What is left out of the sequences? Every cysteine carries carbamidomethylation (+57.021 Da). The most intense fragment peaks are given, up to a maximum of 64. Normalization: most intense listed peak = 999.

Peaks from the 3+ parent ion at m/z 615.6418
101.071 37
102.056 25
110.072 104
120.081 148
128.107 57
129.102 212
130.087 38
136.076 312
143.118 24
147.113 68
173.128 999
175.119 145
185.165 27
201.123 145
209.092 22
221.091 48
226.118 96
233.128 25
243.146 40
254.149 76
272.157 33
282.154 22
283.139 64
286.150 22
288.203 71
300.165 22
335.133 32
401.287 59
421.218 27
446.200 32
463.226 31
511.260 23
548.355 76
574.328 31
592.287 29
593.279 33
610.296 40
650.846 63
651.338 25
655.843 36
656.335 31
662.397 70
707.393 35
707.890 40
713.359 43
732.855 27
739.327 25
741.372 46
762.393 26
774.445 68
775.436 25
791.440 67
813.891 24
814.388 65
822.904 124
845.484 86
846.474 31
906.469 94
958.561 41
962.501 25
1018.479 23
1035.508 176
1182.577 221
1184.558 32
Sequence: SIYGNKFEDENFILR, probability 0.99
PTMs: none
Theoretical neutral mass: 1843.9105 Da
Explained intensity: 64%
Bond coverage: 12 of 14
Measured neutral mass: 1843.904 Da
Residues whose order the peaks leave open: S1-I2, G4-N5
Fragment ions:
101.071 37 n/a
102.056 25 E immonium
110.072 104 n/a
120.081 148 F immonium
128.107 57 n/a
129.102 212 n/a
130.087 38 n/a
136.076 312 Y immonium
143.118 24 n/a
147.113 68 n/a
173.128 999 a2
175.119 145 y1
185.165 27 n/a
201.123 145 b2
209.092 22 n/a
221.091 48 int. YG
226.118 96 n/a
233.128 25 n/a
243.146 40 int. NK
254.149 76 n/a
272.157 33 n/a
282.154 22 n/a
283.139 64 n/a
286.150 22 n/a
288.203 71 y2
300.165 22 int. GNK
335.133 32 int. YGN
401.287 59 y3
421.218 27 n/a
446.200 32 n/a
463.226 31 int. YGNK
511.260 23 n/a
548.355 76 y4
574.328 31 n/a
592.287 29 n/a
593.279 33 n/a
610.296 40 n/a
650.846 63 n/a
651.338 25 n/a
655.843 36 y10++
656.335 31 n/a
662.397 70 y5
707.393 35 n/a
707.890 40 n/a
713.359 43 n/a
732.855 27 y12-NH3++
739.327 25 n/a
741.372 46 y12++
762.393 26 n/a
774.445 68 n/a
775.436 25 n/a
791.440 67 y6
813.891 24 y13-H2O++
814.388 65 y13-NH3++
822.904 124 y13++
845.484 86 n/a
846.474 31 n/a
906.469 94 y7
958.561 41 n/a
962.501 25 n/a
1018.479 23 y8-NH3
1035.508 176 y8
1182.577 221 y9
1184.558 32 n/a

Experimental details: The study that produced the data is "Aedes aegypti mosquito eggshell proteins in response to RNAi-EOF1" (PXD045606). Sample source (organism): Aedes aegypti aegypti. Experimental condition: material: eggshell from mature ovarian follicles; extract: 6 M guanidine hydrochloride extraction, gel band; time: 4 days after blood meal. Enzyme: trypsin. Mass spectrometer: Q Exactive Plus.